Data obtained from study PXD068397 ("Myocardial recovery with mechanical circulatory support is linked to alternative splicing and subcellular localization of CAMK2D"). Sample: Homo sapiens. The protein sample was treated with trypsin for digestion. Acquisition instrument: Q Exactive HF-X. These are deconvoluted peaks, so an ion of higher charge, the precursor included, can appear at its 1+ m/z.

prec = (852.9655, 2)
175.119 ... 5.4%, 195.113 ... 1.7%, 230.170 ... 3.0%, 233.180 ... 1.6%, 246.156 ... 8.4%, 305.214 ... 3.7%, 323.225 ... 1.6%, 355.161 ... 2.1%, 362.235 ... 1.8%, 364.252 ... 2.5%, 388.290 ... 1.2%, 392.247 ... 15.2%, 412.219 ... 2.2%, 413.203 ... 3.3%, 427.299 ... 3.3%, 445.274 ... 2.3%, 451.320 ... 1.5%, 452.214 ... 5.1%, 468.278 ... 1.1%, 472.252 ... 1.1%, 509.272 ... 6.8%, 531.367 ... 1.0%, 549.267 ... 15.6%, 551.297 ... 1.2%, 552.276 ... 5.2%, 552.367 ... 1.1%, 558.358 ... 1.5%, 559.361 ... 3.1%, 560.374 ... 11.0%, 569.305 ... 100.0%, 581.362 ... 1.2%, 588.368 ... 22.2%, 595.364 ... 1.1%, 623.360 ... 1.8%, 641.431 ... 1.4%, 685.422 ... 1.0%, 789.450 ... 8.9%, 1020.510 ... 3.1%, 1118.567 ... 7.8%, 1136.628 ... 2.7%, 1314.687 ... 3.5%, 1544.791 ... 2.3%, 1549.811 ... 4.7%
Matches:
1) [TMTpro]-SPVPPPAADPPEAR (confidence 99%)
Molecular formula: C70[13C]7H122N18[15N]2O23 | Calculated mass: 1703.9167 Da | Error: -0.2 ppm | Matched intensity: 75% | Bond coverage: 7 of 13 | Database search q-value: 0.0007 | Source protein: Striated muscle preferentially expressed protein kinase (SPEG, Q15772) | Location: 609-622 | Species: Homo sapiens | Measured neutral mass: 1703.916 Da | Order not shown by the fragments: P2-V3, P5-D9, P11-E12
Fragment annotation:
mz,ion
569.305,y5
588.368,b3
549.267,internal-PPPAAD
392.247,b1
560.374,a3
246.156,y2
175.119,y1
552.276,y5-17
452.214,internal-PPAAD
305.214,whole tag
1020.510,y10
1136.628,b9
364.252,a1
355.161,internal-PAAD
195.113,internal-PP
551.297,y5-18
472.252,y4
685.422,b4